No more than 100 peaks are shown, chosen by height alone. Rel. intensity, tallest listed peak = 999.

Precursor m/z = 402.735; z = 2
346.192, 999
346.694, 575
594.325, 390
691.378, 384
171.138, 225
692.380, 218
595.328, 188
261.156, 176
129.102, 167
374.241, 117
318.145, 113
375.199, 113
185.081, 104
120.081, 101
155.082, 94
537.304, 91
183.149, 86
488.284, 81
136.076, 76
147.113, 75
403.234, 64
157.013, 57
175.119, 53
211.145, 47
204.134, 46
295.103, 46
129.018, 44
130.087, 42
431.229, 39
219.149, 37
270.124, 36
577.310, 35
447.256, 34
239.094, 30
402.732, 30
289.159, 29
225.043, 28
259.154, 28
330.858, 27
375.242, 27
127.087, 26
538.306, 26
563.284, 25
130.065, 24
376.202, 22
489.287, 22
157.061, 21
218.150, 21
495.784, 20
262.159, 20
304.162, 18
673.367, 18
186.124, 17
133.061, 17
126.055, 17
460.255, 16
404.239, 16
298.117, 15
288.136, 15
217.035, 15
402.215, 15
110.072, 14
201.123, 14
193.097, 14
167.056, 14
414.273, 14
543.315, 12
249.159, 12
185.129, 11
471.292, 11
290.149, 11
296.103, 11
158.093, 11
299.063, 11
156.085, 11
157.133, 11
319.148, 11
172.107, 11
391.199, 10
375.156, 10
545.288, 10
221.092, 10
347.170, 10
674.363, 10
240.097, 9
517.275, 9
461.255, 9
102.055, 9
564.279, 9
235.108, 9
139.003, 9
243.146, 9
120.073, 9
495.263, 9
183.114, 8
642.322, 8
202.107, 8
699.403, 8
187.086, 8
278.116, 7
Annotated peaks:
m/z 127.087: PG-CO internal
m/z 129.102: y1-H2O
m/z 130.087: y1-NH3
m/z 136.076: immonium Y
m/z 147.113: y1
m/z 155.082: PG internal
m/z 156.085: PG internal isotope
m/z 183.149: a2
m/z 186.124: y2-H2O
m/z 193.097: GY-CO internal
m/z 204.134: y2
m/z 211.145: b2
m/z 221.092: GY internal
m/z 243.146: y3-H2O
m/z 261.156: y3
m/z 262.159: y3 isotope
m/z 318.145: PGY internal
m/z 319.148: PGY internal isotope
m/z 346.192: y7^2
m/z 346.694: y7^2 isotope
m/z 374.241: y4
m/z 375.242: y4 isotope
m/z 391.199: GYIG internal
m/z 402.732: parent^2
m/z 403.234: a4
m/z 404.239: a4 isotope
m/z 431.229: b4
m/z 537.304: y5
m/z 538.306: y5 isotope
m/z 594.325: y6
m/z 595.328: y6 isotope
m/z 691.378: y7
m/z 692.380: y7 isotope
Peptide: LPGYIGGK
Confidence: confident, 99%
Other possibilities: -
Modifications: none | Monoisotopic mass: 803.4541 Da | Matched intensity: 71% | Bonds covered: 7 of 7 | Order taken from the database: none

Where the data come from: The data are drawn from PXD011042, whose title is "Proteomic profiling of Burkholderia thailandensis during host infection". The study's record names Homo sapiens and Burkholderia thailandensis. Experimental condition: extract: total lysate (input); fraction: gel band 9. Proteins were proteolysed with trypsin. MS used: Q Exactive.